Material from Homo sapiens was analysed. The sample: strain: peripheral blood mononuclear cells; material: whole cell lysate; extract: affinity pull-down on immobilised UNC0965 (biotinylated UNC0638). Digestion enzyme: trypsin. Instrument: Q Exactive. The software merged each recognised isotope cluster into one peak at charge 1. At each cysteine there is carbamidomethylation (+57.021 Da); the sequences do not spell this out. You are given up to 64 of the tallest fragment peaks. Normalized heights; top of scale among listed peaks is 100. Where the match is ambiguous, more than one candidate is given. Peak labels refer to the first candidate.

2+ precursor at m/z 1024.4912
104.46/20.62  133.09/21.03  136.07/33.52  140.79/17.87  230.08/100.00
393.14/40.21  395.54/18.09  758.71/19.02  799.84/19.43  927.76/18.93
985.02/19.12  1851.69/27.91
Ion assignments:
136.07 imm(Y)
230.08 b2
Ranking:
1) NDPYKPHPHDLVGKDCR 0.60
Neutral mass: 2046.968 Da